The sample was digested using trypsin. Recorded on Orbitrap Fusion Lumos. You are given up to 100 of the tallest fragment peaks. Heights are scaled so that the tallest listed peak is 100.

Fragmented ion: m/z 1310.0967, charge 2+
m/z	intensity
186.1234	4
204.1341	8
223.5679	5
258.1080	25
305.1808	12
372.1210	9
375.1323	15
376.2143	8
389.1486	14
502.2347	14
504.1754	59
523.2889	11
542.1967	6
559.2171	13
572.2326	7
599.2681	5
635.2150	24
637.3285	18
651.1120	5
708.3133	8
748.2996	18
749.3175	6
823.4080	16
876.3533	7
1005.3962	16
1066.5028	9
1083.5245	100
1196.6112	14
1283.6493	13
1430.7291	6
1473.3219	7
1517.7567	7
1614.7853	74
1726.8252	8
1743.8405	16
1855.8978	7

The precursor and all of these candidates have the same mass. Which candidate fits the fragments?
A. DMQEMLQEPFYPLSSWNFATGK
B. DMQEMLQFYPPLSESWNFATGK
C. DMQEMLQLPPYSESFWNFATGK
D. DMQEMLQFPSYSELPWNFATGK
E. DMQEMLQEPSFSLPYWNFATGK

E, peptide DMQEMLQEPSFSLPYWNFATGK. Matched b and y ions by option: 15 for A, 12 for B, 12 for C, 12 for D and 19 for E.

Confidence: very high
Assignments: y9 = 1083.5245; y14 = 1614.7853; b4 = 504.1754; int QE = 258.1080; b5 = 635.2150; b6 = 748.2996; y6 = 637.3285; b8 = 1005.3962; y7 = 823.4080; y15 = 1743.8405; b3 = 375.1323; int QEML = 502.2347; int MQE = 389.1486; y10 = 1196.6112; y11 = 1283.6493; y3 = 305.1808; y5 = 523.2889; y9-NH3 = 1066.5028; y4 = 376.2143; y2 = 204.1341; int PYWNF = 708.3133; y15-NH3 = 1726.8252; y13 = 1517.7567; b7 = 876.3533; y12 = 1430.7291; y2-H2O = 186.1234